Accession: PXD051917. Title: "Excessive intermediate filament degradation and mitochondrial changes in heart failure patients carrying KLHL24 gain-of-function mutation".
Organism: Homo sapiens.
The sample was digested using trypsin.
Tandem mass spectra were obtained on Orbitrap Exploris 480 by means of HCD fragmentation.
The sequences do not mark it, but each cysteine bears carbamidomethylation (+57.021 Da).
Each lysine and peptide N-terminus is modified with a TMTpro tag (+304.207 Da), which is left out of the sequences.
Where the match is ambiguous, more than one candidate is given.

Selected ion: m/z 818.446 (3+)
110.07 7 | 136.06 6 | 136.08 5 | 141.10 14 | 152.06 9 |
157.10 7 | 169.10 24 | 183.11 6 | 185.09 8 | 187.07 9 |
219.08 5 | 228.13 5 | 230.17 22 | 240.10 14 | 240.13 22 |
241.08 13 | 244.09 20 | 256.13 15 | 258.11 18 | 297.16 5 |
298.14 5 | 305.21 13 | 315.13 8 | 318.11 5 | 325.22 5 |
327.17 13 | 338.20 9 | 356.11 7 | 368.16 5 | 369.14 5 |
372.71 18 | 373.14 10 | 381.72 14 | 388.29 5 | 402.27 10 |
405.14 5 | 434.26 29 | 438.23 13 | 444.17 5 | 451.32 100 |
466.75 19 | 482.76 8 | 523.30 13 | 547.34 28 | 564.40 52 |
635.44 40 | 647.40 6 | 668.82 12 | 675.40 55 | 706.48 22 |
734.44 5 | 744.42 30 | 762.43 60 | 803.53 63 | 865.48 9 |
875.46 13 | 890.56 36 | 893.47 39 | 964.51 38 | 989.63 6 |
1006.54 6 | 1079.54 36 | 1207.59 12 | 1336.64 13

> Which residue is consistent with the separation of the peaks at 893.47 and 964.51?
The peaks are 71.04 apart, matching alanine (A) with residue mass 71.04.

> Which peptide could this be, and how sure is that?
ELQSMADQEQVSPAAIK 0.99

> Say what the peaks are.
451.32: y1
803.53: y5
762.43: b4
675.40: b3
564.40: y2
635.44: y3
893.47: b5
964.51: b6
1079.54: b7
890.56: y6
744.42: b4-H2O
434.26: b1
547.34: b2
169.10: internal PA
240.13: internal PAA
706.48: y4
244.09: internal DQ
258.11: internal QE
256.13: internal SPA
141.10: internal PA-CO
240.10: internal QE-H2O
327.17: internal SPAA
875.46: b5-H2O
305.21: intact tag
1336.64: b9
1207.59: b8
373.14: internal DQE
402.27: y5++
187.07: internal AD
865.48: a5
185.09: internal SP
315.13: internal ADQ
157.10: internal SP-CO
989.63: y7
647.40: a3
405.14: internal SMAD
219.08: internal SM
228.13: internal QV
444.17: internal ADQE
318.11: internal MAD
734.44: a4

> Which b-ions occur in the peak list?
b1, b2, b3, b4, b5, b6, b7, b8 and b9.

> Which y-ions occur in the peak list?
y1, y2, y3, y4, y5, y6 and y7.

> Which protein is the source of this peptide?
Pyrroline-5-carboxylate reductase 1, mitochondrial (PYCR1, P32322), residues 267 to 283.

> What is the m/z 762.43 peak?
The signal at m/z 762.43 is annotated b4: the first 4 residues (ELQS), charge 1+.